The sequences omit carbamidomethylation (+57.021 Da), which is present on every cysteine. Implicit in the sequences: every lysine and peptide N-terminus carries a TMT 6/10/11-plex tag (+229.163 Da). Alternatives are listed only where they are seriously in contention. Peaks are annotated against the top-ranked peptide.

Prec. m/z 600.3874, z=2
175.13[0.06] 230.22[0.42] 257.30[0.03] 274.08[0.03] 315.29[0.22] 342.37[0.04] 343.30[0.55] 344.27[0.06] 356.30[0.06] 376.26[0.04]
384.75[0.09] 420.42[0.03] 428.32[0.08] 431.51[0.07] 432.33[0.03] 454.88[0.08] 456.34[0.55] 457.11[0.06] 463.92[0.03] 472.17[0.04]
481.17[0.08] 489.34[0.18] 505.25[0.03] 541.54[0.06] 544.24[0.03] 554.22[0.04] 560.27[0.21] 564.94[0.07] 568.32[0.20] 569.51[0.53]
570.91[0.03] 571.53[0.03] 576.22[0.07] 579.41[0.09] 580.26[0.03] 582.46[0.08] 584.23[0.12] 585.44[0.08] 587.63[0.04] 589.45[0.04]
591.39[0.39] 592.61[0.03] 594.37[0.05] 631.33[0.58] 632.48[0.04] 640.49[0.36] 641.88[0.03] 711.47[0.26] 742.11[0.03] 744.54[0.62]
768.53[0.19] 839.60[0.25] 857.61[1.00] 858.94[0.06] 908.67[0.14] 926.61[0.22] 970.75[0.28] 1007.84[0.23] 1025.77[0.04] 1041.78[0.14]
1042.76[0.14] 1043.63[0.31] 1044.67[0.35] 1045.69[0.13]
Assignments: 175.13 -> y1, 274.08 -> y2, 432.33 -> y4, 489.34 -> y5, 560.27 -> y6, 631.33 -> y7, 744.54 -> y8, 857.61 -> y9, 343.30 -> b1, 456.34 -> b2, 569.51 -> b3, 640.49 -> b4, 711.47 -> b5, 768.53 -> b6, 839.60 -> b7, 926.61 -> b8, 1025.77 -> b9, 908.67 -> b8-H2O, 315.29 -> a1, 428.32 -> a2, 541.54 -> a3, 591.39 -> prec-H2O^2+, 632.48 -> y7 isotope
Match: LLIAAGASVR (99%)
Formula: C51[13C]4H99N14[15N]O14
Mass error: +0.2 ppm
Matched intensity: 63%
Cleavages seen: 9 of 9
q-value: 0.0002
Protein: B30.2/SPRY domain-containing protein (PAPYR_9781, A0ABQ8UBA0)

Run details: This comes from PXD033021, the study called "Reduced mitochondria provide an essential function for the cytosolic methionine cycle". The sample originates from Paratrimastix pyriformis. Proteins were subjected to digestion with trypsin. Spectra were acquired by CID fragmentation; the instrument was Orbitrap Fusion. Low-resolution MS/MS; allow 0.5 m/z on fragment masses.